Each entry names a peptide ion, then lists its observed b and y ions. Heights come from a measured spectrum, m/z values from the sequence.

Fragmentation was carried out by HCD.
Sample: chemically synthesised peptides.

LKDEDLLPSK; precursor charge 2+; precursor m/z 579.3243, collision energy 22
147.113	70	y1
234.145	60	y2
242.186	529	b2
331.198	889	y3
357.213	110	b3
444.282	120	y4
486.256	60	b4
522.782	619	y9++
557.366	210	y5
601.283	210	b5
672.393	100	y6
714.367	100	b6
801.435	110	y7
827.451	430	b7
916.462	999	y8
924.504	20	b8
1011.536	40	b9
1044.557	30	y9

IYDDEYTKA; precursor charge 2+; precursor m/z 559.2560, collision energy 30
218.150	150	y2
277.155	230	b2
319.198	160	y3
392.182	50	b3
482.261	90	y4
502.714	40	y8++
611.304	100	y5
636.251	10	b5
726.330	160	y6
841.357	999	y7
1004.421	689	y8

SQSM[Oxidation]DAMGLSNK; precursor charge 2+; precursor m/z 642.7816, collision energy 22
147.113	48	y1
216.098	714	b2
261.156	71	y2
303.130	95	b3
348.188	309	y3
450.165	48	b4
461.272	48	y4
518.293	285	y5
535.236	214	y10++
565.192	48	b5
599.266	71	y11++
636.229	48	b6
649.334	166	y6
720.371	95	y7
767.270	71	b7
835.398	143	y8
937.375	143	b9
982.433	143	y9
1024.407	24	b10
1069.465	999	y10

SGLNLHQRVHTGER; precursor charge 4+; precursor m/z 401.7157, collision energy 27
145.061	100	b2
175.119	40	y1
231.619	10	y4++
258.145	10	b3
300.148	10	y5++
361.183	40	y3
373.864	160	y9+++
411.558	100	y10+++
415.227	30	b11+++
427.733	50	y7++
449.573	440	y11+++
462.231	70	y4
487.267	490	y12+++
491.762	260	y8++
506.275	999	y13+++
560.292	430	y9++
599.290	40	y5
616.834	160	y10++
622.331	20	b6
673.855	250	y11++
698.358	10	y6

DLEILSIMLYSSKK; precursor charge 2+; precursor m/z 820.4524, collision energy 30
147.113	40	y1
229.118	460	b2
275.208	20	y2
358.161	999	b3
362.240	40	y3
449.272	120	y4
471.245	410	b4
528.792	20	y9++
584.329	80	b5
585.334	60	y10++
612.335	140	y5
641.876	100	y11++
671.361	40	b6
706.397	120	y12++
725.419	130	y6
762.939	20	y13++
856.460	330	y7
915.486	20	b8
969.544	230	y8
1056.576	789	y9
1169.660	679	y10
1282.744	190	y11
1411.786	80	y12

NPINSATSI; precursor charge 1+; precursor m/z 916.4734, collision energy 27
212.103	240	b2
320.182	140	y3
325.187	999	b3
391.219	50	y4
439.230	699	b4
526.262	370	b5
592.294	240	y6
597.299	490	b6
698.347	330	b7
705.378	130	y7
785.379	190	b8
802.430	619	y8

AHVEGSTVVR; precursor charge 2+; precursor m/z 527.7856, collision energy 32
175.119	70	y1
209.103	999	b2
308.172	280	b3
437.214	50	b4
474.303	10	y4
492.267	330	y9++
561.336	30	y5
618.357	250	y6
747.400	599	y7
781.384	10	b8
846.468	899	y8

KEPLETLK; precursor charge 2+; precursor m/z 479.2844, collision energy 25
147.113	70	y1
258.145	90	b2
260.197	20	y2
350.716	90	y6++
361.245	50	y3
490.287	20	y4
597.324	20	b5
603.371	20	y5
698.372	20	b6
700.424	999	y6
811.456	100	b7
829.467	220	y7

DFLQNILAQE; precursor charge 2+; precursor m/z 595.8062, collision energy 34
148.060	999	y1
263.103	440	b2
276.119	230	y2
347.156	120	y3
376.187	240	b3
460.240	80	y4
618.288	140	b5
731.372	200	b6
844.456	50	b7

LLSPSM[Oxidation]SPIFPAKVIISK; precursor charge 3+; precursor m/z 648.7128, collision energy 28
147.113	30	y1
227.175	360	b2
234.145	60	y2
314.207	160	b3
347.229	30	y3
428.287	140	y8++
460.313	20	y4
501.821	50	y9++
559.381	20	y5
606.889	50	y11++
650.405	80	y12++
687.476	10	y6
723.923	60	y13++
742.913	20	b14++
767.439	150	y14++
815.965	709	y15++
855.566	180	y8
859.482	999	y16++
916.023	70	y17++
942.496	20	b9
1002.635	40	y9
1212.771	80	y11
1299.803	30	y12
1484.818	20	b14

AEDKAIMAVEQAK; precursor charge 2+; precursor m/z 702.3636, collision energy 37
147.113	999	y1
201.087	633	b2
218.150	533	y2
346.208	166	y3
444.209	133	b4
475.251	433	y4
515.246	899	b5
574.320	300	y5
628.330	200	b6
645.357	500	y6
776.397	733	y7
830.408	233	b8
889.481	866	y8
960.518	300	y9

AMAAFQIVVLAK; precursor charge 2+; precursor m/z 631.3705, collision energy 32
147.113	170	y1
203.085	999	b2
218.150	210	y2
274.122	939	b3
331.234	290	y3
345.159	200	b4
430.302	270	y4
459.295	160	y8++
492.228	20	b5
529.371	350	y5
642.455	480	y6
733.370	30	b7
770.513	519	y7
917.582	839	y8
931.507	30	b9
988.619	629	y9
1059.656	899	y10

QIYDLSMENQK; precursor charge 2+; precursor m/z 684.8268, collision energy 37
147.113	180	y1
242.150	380	b2
275.171	240	y2
389.214	919	y3
518.257	420	y4
520.240	40	b4
649.297	460	y5
736.329	999	y6
849.413	559	y7
964.440	519	y8
1127.504	539	y9

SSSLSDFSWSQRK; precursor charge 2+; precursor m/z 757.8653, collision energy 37
147.113	10	y1
175.071	150	b2
262.103	210	b3
303.214	70	y2
375.187	50	b4
431.272	100	y3
462.219	20	b5
469.746	80	y7++
518.305	380	y4
527.259	50	y8++
570.775	130	y9++
627.317	50	y10++
670.833	70	y11++
704.384	350	y5
714.349	40	y12++
791.416	689	y6
938.484	819	y7
1053.511	450	y8
1140.543	999	y9
1253.627	140	y10
1340.659	110	y11